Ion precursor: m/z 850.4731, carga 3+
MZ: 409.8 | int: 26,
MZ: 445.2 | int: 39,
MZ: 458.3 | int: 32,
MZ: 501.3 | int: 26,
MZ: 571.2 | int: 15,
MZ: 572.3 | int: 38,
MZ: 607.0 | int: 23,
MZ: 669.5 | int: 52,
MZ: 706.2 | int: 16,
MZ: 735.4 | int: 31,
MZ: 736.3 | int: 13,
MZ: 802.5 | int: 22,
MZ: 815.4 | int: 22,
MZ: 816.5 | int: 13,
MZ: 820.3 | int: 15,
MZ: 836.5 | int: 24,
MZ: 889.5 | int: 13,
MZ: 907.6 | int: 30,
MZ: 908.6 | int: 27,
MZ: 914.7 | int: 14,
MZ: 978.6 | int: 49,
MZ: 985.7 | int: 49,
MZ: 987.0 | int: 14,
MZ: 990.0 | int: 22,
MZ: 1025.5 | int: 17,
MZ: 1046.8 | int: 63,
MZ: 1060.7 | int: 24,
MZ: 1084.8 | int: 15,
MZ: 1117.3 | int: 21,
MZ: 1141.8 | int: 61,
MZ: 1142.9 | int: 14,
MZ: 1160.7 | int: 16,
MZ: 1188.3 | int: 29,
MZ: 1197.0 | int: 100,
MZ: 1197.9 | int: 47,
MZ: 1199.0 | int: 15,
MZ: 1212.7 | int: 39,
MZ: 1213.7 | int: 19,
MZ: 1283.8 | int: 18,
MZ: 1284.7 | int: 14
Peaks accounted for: y3 (458.3) | y4 (815.4) | y5 (914.7) | y6 (985.7) | y7 (1084.8) | y8 (1141.8) | y9 (1212.7) | y9(2+) (607.0) | y10 (1283.8) | y16(2+) (990.0) | y17(2+) (1025.5) | y18(2+) (1060.7) | y19(2+) (1117.3) | b3 (501.3) | b5 (735.4) | b6 (836.5) | b7 (907.6) | b8 (978.6) | b11(2+) (669.5) | b17(2+) (1046.8) | b19(2+) (1188.3) | b7-18 (889.5) | b4 or y14(3+) (572.3) | b5+i (736.3) | y4+i (816.5) | y8+i (1142.9) | y9+i (1213.7) | y10+i (1284.7)
Proposed sequence: (+229.16)-SLAAYTAAC(+57.02)QAAGVAVK(+229.16)PWR (99%)
Molecular formula: C109[13C]8H187N29[15N]2O30S; Theoretical neutral mass: 2548.3990 Da; Precursor error: -0.6 ppm; Matched intensity: 69%; Bonds covered: 17 of 19; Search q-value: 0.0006; Residues the ladder does not order: C9-Q10, P18-W19

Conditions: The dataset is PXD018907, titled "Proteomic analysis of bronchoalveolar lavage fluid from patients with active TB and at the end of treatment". The biological source of the sample is Homo sapiens. Experimental condition: material: bronchoalveolar lavage fluid supernatant; mixed groups: active TB pretreatment and end of treatment in one TMT set; extract: albumin and IgG depleted, C18 StageTip fractionated peptides; fraction: fraction 10. Protease: trypsin. Instrument = Orbitrap Fusion Lumos; fragmentation = CID. Fragments were measured at unit resolution, so match them within 0.5 m/z.